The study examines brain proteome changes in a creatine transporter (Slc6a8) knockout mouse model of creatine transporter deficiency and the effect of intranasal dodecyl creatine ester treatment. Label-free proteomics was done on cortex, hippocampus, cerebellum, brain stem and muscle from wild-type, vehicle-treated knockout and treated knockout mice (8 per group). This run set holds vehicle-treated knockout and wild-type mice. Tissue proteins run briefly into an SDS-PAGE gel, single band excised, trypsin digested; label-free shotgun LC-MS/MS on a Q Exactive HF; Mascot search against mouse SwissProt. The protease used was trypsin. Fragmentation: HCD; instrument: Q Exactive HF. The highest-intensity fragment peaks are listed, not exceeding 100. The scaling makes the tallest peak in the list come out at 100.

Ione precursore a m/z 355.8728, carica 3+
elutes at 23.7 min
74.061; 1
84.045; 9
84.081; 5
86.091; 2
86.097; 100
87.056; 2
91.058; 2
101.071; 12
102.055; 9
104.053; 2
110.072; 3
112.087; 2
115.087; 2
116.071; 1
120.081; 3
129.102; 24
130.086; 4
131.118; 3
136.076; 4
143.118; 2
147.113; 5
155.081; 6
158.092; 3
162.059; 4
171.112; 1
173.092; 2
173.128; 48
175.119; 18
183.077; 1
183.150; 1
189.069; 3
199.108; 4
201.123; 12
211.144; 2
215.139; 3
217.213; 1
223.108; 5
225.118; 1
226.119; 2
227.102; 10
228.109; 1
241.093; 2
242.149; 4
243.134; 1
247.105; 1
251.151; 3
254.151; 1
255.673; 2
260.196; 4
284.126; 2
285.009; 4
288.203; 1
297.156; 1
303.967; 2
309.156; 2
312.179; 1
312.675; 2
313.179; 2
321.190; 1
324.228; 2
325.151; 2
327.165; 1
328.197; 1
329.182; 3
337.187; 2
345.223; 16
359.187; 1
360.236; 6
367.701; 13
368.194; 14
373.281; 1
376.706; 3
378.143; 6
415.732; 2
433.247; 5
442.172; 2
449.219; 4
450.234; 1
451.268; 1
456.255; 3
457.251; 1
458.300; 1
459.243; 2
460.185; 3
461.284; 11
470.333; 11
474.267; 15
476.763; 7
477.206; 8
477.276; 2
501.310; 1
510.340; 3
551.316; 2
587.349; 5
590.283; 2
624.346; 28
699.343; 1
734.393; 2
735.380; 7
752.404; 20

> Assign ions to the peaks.
imm. T 74.06, imm. Q-17 84.05, imm. K-17 84.08, imm. L/I 86.10, imm. Q 101.07, imm. R-17 112.09, imm. Y 136.08, y1-17 158.09, a2 173.13, y1 175.12, b2 201.12, internal LQ 242.15, y5^2 312.68, internal SLQ 329.18, y3 360.24, y6-18^2 367.70, y6-17^2 368.19, y6^2 376.71, y7^2 433.25, internal YTGK 450.23, y4 461.28, y8^2 476.76, y5 624.35, y6-18 734.39, y6-17 735.38, y6 752.40

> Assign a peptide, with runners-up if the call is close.
ISLQYTGKR (0.99)

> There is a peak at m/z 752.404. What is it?
The m/z 752.404 peak is y6, meaning the last 6 residues (QYTGKR), charge 1+.